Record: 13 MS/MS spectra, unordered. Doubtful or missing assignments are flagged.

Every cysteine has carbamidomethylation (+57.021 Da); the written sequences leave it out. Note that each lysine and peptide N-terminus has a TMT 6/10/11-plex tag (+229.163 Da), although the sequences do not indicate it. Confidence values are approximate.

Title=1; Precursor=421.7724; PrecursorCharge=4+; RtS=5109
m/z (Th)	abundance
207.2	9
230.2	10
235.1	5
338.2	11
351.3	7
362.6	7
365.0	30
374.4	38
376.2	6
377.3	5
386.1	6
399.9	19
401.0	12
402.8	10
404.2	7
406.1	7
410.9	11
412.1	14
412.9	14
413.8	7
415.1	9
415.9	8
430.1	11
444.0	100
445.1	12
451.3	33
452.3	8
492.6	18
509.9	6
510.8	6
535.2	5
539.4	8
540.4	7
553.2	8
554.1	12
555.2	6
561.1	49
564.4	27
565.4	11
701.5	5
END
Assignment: VTVKPHLLYR (confidence 99%)
PTMs: only the fixed ones | Protein's organism: Homo sapiens | Order taken from the database: V1-K4, Y9-R10
Assignments: 338.2 (y2), 351.3 (y5 2+), 374.4 (b6 3+), 399.9 (y6 2+), 444.0 (b4 2+), 451.3 (y3), 452.3 (y3 M+1), 492.6 (b5 2+), 561.1 (b6 2+), 564.4 (y4), 565.4 (y4 M+1), 701.5 (y5)

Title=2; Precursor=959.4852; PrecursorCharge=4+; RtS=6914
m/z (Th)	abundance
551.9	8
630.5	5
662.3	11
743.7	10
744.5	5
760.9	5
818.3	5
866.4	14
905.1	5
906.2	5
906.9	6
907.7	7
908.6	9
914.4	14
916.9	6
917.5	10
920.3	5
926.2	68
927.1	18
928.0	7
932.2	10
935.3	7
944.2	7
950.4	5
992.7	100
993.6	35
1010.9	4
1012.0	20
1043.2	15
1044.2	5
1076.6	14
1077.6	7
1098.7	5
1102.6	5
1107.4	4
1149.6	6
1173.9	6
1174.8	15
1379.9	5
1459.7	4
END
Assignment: ITSVSTGNLCTEEQTPPPRPEAYPIPTQTYTR isolated at M+1 (confidence 90%)
PTMs: only the fixed ones | Protein's organism: Homo sapiens | Order taken from the database: I1-V4, S5-T6, G7-L9, C10-Q14, P17-R19, P20-Y23, P24-I25, P26-R32
Assignments: 630.5 (b4), 662.3 (y17 3+), 818.3 (b6), 866.4 (y7), 926.2 (b15 2+), 944.2 (y16 2+), 992.7 (y17 2+), 1043.2 (y18 2+), 1076.6 (y9), 1077.6 (y9 M+1), 1102.6 (b9), 1149.6 (b19 2+), 1379.9 (b23 2+)

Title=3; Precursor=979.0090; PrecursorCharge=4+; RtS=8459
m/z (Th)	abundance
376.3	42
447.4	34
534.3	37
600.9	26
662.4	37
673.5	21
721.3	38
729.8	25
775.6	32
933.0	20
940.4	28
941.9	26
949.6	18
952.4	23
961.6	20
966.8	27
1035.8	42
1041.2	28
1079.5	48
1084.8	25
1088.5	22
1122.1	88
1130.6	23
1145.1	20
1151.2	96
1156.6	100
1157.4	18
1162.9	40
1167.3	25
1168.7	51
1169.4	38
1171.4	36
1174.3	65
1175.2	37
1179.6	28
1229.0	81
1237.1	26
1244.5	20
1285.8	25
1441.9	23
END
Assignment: unknown

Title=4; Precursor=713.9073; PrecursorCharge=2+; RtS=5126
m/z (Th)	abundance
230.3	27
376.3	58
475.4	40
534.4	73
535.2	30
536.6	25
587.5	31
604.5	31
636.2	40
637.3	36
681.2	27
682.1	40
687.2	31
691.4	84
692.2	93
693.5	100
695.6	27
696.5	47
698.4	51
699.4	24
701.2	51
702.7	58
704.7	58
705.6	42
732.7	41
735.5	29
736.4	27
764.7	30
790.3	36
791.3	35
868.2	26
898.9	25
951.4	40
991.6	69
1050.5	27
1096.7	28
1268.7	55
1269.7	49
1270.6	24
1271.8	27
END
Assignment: TSSMVSEVK isolated at M+1 (confidence 99%)
PTMs: only the fixed ones | Protein's organism: Homo sapiens | Order taken from the database: T1-M4
Assignments: 376.3 (y1), 475.4 (y2), 604.5 (y3), 636.2 (b4), 691.4 (y4), 704.7 (precursor-H2O 2+), 735.5 (b5), 790.3 (y5), 951.4 (b7), 1050.5 (b8)

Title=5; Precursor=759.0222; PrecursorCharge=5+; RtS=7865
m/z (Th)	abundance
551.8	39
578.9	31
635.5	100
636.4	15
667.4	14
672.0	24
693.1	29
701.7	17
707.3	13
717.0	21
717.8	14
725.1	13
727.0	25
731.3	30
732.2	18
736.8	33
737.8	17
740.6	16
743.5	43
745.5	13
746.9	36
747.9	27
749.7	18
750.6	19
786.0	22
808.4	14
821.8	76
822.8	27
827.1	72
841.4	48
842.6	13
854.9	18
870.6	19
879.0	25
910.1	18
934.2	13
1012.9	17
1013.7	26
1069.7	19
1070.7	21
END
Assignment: LSLVLDKDEVAPQSAIHMDLPPERDGEK isolated at M+1 (confidence 90%)
PTMs: only the fixed ones | Protein's organism: Homo sapiens | Order taken from the database: L1-D6, K7-D8, P12-Q13, S14-I16, H17-M18, P21-K28
Assignments: 578.9 (y8 2+), 635.5 (y9 2+), 672.0 (b8 2+), 693.1 (y10 2+), 736.8 (b9 2+), 786.0 (b10 2+), 821.8 (b11 2+), 827.1 (y12 2+), 841.4 (b19 3+), 870.6 (b6), 934.2 (b13 2+), 1069.7 (b16 2+)

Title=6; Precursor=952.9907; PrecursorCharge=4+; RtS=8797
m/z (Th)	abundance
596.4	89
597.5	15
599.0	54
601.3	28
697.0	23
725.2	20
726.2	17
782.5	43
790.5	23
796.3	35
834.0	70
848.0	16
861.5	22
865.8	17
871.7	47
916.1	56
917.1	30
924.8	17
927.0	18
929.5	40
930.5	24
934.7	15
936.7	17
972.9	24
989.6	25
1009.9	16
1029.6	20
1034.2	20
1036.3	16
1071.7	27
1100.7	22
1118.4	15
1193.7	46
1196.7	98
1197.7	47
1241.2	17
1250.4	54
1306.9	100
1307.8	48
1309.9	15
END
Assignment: LAGTFAAQENCFQYLQQGELLPGLFGEPGPLGR isolated at M+1 (confidence 90%)
PTMs: only the fixed ones | Protein's organism: Homo sapiens | Order taken from the database: L1-A6, Q8-C11, F12-E19, P22-L24, G26-E27, P28-R33
Assignments: 596.4 (y6), 597.5 (y6 M+1), 599.0 (y12 2+), 697.0 (b11 2+), 782.5 (y8), 790.5 (b6), 861.5 (b7), 929.5 (y9), 930.5 (y9 M+1), 989.6 (b8 or y19 2+), 1100.7 (b9-H2O or b17 2+), 1193.7 (b19 2+), 1196.7 (y12), 1197.7 (y12 M+1), 1241.2 (b20-H2O 2+), 1250.4 (b20 2+), 1306.9 (b21 2+)

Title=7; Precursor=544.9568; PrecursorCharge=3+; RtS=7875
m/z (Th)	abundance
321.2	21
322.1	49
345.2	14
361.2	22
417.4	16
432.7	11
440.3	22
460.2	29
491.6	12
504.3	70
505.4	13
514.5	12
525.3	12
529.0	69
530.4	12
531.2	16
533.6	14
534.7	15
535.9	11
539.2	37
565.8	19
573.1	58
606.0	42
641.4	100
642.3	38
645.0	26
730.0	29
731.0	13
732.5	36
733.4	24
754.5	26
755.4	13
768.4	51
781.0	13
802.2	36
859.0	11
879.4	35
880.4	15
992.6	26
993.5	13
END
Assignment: N(+0.98)SVSNFLHSLER (confidence 95%)
PTMs: deamidation on N1 | Protein's organism: Homo sapiens | Order taken from the database: S2-V3, S4-N5, L10-E11
Assignments: 321.2 (y5 2+), 345.2 (b1), 417.4 (y3), 440.3 (b6 2+), 504.3 (y4), 505.4 (y4 M+1), 531.2 (b3), 539.2 (precursor-H2O 3+), 641.4 (y5), 642.3 (y5 M+1), 645.0 (y11 2+), 730.0 (b11 2+), 732.5 (b5), 754.5 (y6), 755.4 (y6 M+1), 879.4 (b6), 880.4 (b6 M+1), 992.6 (b7), 993.5 (b7 M+1)

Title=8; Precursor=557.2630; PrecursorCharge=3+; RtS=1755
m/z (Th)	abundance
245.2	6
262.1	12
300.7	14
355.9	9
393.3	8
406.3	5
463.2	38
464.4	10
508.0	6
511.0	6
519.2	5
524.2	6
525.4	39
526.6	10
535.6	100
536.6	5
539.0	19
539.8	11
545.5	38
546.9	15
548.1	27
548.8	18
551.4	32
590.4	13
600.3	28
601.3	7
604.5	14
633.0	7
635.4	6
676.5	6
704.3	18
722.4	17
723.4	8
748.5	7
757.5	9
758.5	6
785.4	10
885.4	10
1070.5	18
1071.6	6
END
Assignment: SGSSSSYGQHGSGSR (confidence 99%)
PTMs: only the fixed ones | Protein's organism: Homo sapiens | Order taken from the database: S1-S5, G8-Q9
Assignments: 245.2 (y2-NH3), 262.1 (y2), 300.7 (y6 2+), 355.9 (y7-H2O 2+), 393.3 (y8 2+), 406.3 (y4), 463.2 (y5), 464.4 (y5 M+1), 535.6 (b9 2+), 551.4 (precursor-H2O 3+), 600.3 (y6), 601.3 (y6 M+1), 604.5 (b10 2+), 633.0 (b11 2+), 635.4 (b5), 676.5 (b12 2+), 704.3 (b6-H2O), 722.4 (b6), 723.4 (b6 M+1), 748.5 (b14 2+), 785.4 (y8), 885.4 (b7), 1070.5 (b9), 1071.6 (b9 M+1)

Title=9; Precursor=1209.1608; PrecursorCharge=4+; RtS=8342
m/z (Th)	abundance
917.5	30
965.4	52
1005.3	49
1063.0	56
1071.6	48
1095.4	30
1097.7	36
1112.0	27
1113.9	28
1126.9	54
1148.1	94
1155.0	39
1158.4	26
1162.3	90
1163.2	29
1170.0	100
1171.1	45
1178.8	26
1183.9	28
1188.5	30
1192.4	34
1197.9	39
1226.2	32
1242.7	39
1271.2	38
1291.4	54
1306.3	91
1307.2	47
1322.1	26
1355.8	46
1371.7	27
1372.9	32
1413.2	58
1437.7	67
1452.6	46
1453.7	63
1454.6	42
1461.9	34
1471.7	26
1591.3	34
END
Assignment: SFQGPVLIGSSHGGVNIEDVAAESPEAIIKEPIDIEEGIK isolated at M+1 (confidence 75%); alternatively SFQGPVLIGSSHGGVN(+0.98)IEDVAAESPEAIIKEPIDIEEGIK (confidence 10%)
Either deamidation, or the instrument picked a heavier isotope.
Protein's organism: Homo sapiens
Assignments, assuming the first: 917.5 (y6), 1071.6 (b8), 1112.0 (b20 2+), 1242.7 (y9), 1291.4 (b24 2+), 1371.7 (y10), 1413.2 (y22 2+), 1591.3 (y25 2+)

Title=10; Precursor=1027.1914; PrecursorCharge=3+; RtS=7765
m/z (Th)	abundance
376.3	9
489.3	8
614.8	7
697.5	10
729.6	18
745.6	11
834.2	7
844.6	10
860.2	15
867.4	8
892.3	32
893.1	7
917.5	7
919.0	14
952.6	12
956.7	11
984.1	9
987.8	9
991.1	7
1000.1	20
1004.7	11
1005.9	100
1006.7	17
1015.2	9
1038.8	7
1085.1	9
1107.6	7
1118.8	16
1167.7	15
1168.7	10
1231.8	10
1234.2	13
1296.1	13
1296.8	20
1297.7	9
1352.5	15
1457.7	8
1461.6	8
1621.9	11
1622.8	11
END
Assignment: RGFEVVYM(+15.99)TEPIDEYCVQQLK isolated at M+1 (confidence 40%)
Assignments: 376.3 (y1), 489.3 (y2), 614.8 (b8 2+), 729.6 (b10 2+), 745.6 (y4), 844.6 (y5), 892.3 (b13 2+), 956.7 (b14 2+), 991.1 (y14-H2O 2+), 1000.1 (y14 2+), 1004.7 (y6), 1167.7 (y7), 1168.7 (y7 M+1), 1231.8 (b18 2+), 1296.1 (b19 2+), 1296.8 (y8), 1297.7 (y8 M+1), 1352.5 (b20 2+), 1457.7 (b10), 1621.9 (y11), 1622.8 (y11 M+1)

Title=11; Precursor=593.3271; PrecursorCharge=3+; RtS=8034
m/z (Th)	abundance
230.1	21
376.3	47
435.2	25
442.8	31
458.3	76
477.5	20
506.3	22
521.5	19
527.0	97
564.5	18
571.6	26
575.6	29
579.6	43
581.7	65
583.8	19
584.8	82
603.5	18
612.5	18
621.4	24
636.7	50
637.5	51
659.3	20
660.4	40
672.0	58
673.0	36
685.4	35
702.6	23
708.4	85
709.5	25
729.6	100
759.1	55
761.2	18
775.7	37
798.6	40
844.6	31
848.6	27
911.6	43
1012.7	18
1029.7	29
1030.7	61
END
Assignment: VLGLSQGSVSDMLSR (confidence 90%)
PTMs: only the fixed ones | Order taken from the database: V1-L4, S5-G7, S8-V9, S14-R15
Assignments: 442.8 (b7 2+), 477.5 (b8-H2O 2+), 506.3 (y4), 527.0 (b9-H2O 2+), 579.6 (b10 2+), 583.8 (y11 2+), 612.5 (b4), 621.4 (y5), 636.7 (b11 2+), 702.6 (b12 2+), 708.4 (y6), 709.5 (y6 M+1), 759.1 (b13 2+)

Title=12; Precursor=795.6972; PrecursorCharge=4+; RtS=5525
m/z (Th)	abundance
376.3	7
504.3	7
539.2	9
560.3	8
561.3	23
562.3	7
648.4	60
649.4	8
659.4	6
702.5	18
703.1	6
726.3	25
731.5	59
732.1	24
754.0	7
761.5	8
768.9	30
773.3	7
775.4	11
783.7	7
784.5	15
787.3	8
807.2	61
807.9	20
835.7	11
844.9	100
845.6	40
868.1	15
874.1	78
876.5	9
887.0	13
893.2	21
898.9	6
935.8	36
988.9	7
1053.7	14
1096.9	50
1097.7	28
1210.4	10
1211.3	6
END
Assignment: KSEKPLEN(+0.98)GTGFQAQDISGQK (confidence 98%)
PTMs: deamidation on N8 | Protein's organism: Homo sapiens | Order taken from the database: K1-N8, G9-T10, G11-F12
Assignments: 376.3 (y1), 504.3 (y2), 561.3 (y3), 562.3 (y3 M+1), 648.4 (y4), 649.4 (y4 M+1), 702.5 (b13 3+), 726.3 (b14 3+), 761.5 (y5), 768.9 (b15 3+), 783.7 (y13 2+), 807.2 (b16 3+), 807.9 (b8 2+), 844.9 (b17 3+), 874.1 (b18 3+), 876.5 (y6), 887.0 (b10 2+), 893.2 (b19 3+), 935.8 (b20 3+), 988.9 (b12 2+), 1210.4 (b16 2+)

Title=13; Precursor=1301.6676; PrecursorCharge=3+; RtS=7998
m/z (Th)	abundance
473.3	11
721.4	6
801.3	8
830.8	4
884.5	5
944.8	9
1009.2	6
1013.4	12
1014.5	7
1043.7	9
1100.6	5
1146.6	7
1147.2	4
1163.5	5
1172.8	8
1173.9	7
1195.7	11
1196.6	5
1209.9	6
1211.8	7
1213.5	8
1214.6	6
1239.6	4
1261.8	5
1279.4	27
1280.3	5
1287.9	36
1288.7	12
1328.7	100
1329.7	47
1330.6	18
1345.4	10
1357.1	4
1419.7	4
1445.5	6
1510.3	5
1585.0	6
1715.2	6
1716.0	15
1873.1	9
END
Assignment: FSQEYESIDPGQQFTWENSNLEVNKPK isolated at M+1 (confidence 80%)
Assignments: 473.3 (y2), 721.4 (b4), 884.5 (b5), 944.8 (y4), 1009.2 (y13 2+), 1013.4 (b6), 1014.5 (b6 M+1), 1043.7 (y5), 1100.6 (b7), 1146.6 (y15 2+), 1172.8 (y6), 1173.9 (y6 M+1), 1195.7 (b8-H2O), 1213.5 (b8), 1214.6 (b8 M+1), 1239.6 (y17 2+), 1287.9 (y18 2+), 1328.7 (b9), 1329.7 (b9 M+1), 1345.4 (y19 2+), 1445.5 (y21 2+), 1715.2 (b25 2+)

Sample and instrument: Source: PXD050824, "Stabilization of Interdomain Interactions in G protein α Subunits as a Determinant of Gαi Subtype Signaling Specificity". The biological material was derived from Homo sapiens. Proximity-labeling proteomics compared the interaction partners of the closely related G protein subunits Gαi1 and Gαi2 to explain why Gαi1 engages targets such as PDZ-RhoGEF more strongly. Labeled proteins were digested on bead, multiplexed with TMT 11-plex and fractionated, so each run mixes all conditions. Protein digestion was performed with trypsin. Mass spectrometer: Orbitrap Fusion. Fragmentation method: CID. Fragment tolerance: 0.5 m/z.